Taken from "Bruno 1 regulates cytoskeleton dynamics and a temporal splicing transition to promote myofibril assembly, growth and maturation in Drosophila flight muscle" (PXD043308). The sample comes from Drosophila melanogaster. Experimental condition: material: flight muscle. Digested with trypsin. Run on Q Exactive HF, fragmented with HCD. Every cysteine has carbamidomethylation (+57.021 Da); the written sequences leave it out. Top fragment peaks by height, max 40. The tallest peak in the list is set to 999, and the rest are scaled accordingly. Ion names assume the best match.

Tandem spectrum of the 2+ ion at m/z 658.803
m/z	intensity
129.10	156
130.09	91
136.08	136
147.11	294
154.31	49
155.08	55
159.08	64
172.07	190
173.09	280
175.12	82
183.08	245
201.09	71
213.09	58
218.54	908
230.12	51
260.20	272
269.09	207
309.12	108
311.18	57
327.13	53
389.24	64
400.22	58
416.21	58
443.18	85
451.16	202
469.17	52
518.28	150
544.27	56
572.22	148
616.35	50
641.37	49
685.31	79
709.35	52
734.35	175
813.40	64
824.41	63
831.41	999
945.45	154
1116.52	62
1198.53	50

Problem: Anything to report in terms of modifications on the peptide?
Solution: Yes, specifically deamidation on Q10.

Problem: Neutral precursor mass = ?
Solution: Using (m/z − 1.00728) × 2, the mass is 1315.591 Da.

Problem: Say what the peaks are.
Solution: 147.11 (y1), 260.20 (y2), 389.24 (y3), 518.28 (y4), 831.41 (y7), 416.21 (y7 2+), 945.45 (y8), 1116.52 (y10), 201.09 (b2), 129.10 (y1-H2O), 130.09 (y1-NH3), 813.40 (y7-H2O), 183.08 (b2-H2O), 469.17 (b5-NH3), 173.09 (a2), 172.07 (internal GN), 443.18 (internal PSEE), 572.22 (internal PSEEQ[+0.9840]), 685.31 (internal PSEEQ[+0.9840]L)

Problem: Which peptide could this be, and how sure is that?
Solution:
- EAGNNPSEEQ[+0.9840]LK (confident)

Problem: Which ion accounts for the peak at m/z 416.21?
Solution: The signal at m/z 416.21 is annotated y7 2+: the last 7 residues (PSEEQLK), charge 2+.

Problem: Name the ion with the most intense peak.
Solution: Identity of m/z 831.41: y7 - the last 7 residues (PSEEQLK), charge 1+.

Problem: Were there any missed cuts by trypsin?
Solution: No site was missed.